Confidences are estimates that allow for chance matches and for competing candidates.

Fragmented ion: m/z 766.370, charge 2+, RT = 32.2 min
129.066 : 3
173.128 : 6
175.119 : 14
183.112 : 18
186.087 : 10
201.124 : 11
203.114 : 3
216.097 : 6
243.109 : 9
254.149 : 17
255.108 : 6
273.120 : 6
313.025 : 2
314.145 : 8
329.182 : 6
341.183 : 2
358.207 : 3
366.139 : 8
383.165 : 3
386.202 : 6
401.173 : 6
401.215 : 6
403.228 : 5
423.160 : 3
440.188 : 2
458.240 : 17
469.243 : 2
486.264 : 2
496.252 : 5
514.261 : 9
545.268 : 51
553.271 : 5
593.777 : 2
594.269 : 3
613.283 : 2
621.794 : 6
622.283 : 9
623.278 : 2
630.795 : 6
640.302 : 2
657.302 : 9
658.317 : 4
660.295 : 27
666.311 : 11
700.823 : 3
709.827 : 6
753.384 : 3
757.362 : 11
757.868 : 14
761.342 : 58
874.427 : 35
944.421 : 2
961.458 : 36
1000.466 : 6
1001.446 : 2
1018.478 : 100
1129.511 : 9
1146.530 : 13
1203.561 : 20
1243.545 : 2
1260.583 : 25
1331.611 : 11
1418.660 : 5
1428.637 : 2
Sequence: LSAGGQGSLTDSGPER, probability 99%
Mods: none; Chemical formula: C61H102N20O26; Theoretical neutral mass: 1530.7274 Da; Cleavages seen: 14 of 15; From protein: Alpha-taxilin (TXLNA, P40222); Taxon: Homo sapiens; Order not shown by the fragments: P14-E15
Fragment assignments:
129.066 : 3 "internal AG"
173.128 : 6 "a2"
175.119 : 14 "y1"
183.112 : 18 "b2-H2O"
186.087 : 10 "internal GQ"
201.124 : 11 "b2"
203.114 : 3 "none"
216.097 : 6 "internal SAG"
243.109 : 9 "internal GGQ"
254.149 : 17 "b3-H2O"
255.108 : 6 "internal QGS-H2O"
273.120 : 6 "internal QGS"
313.025 : 2 "none"
314.145 : 8 "internal AGGQ"
329.182 : 6 "b4"
341.183 : 2 "none"
358.207 : 3 "a5"
366.139 : 8 "none"
383.165 : 3 "none"
386.202 : 6 "b5"
401.173 : 6 "none"
401.215 : 6 "y3"
403.228 : 5 "none"
423.160 : 3 "none"
440.188 : 2 "none"
458.240 : 17 "y4"
469.243 : 2 "none"
486.264 : 2 "a6"
496.252 : 5 "b6-H2O"
514.261 : 9 "b6"
545.268 : 51 "y5"
553.271 : 5 "b7-H2O"
593.777 : 2 "y12-NH3++"
594.269 : 3 "none"
613.283 : 2 "none"
621.794 : 6 "y13-H2O++"
622.283 : 9 "y13-NH3++"
623.278 : 2 "none"
630.795 : 6 "y13++"
640.302 : 2 "b8-H2O"
657.302 : 9 "y14-H2O++"
658.317 : 4 "b8"
660.295 : 27 "y6"
666.311 : 11 "y14++"
700.823 : 3 "y15-H2O++"
709.827 : 6 "y15++"
753.384 : 3 "b9-H2O"
757.362 : 11 "prec-H2O++"
757.868 : 14 "prec-H2O++ iso1"
761.342 : 58 "y7"
874.427 : 35 "y8"
944.421 : 2 "none"
961.458 : 36 "y9"
1000.466 : 6 "y10-H2O"
1001.446 : 2 "y10-NH3"
1018.478 : 100 "y10"
1129.511 : 9 "y11-NH3"
1146.530 : 13 "y11"
1203.561 : 20 "y12"
1243.545 : 2 "y13-NH3"
1260.583 : 25 "y13"
1331.611 : 11 "y14"
1418.660 : 5 "y15"
1428.637 : 2 "none"

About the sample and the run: Sample organism: Homo sapiens. Fragmentation technique: HCD.